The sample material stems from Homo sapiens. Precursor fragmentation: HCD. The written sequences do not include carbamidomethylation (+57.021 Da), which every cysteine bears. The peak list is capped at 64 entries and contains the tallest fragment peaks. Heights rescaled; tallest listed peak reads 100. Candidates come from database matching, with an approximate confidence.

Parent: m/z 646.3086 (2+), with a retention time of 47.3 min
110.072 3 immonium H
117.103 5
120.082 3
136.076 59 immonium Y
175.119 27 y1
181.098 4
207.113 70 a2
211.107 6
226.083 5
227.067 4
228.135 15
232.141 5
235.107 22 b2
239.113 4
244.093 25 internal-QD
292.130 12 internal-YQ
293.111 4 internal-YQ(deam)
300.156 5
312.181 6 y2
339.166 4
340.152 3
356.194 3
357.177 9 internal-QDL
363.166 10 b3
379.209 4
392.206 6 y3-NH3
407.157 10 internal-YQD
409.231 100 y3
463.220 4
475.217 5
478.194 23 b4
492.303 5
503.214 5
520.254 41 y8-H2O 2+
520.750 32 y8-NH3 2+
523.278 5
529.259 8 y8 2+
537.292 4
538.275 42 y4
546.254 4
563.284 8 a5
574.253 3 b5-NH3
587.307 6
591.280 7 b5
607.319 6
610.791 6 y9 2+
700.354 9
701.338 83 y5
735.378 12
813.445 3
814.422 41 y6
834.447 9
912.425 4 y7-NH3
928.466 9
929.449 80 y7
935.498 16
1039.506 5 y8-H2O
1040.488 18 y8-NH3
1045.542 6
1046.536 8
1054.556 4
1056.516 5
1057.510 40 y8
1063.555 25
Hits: {"AYQDLYQ(deam)PHR": "99%"}
Modifications: deamidation on Q7 | Calculated monoisotopic mass: 1290.5993 Da | Bonds covered: 9 of 9 | Protein match: Voltage-dependent L-type calcium channel subunit beta-3 (CACNB3, P54284) | Species: Homo sapiens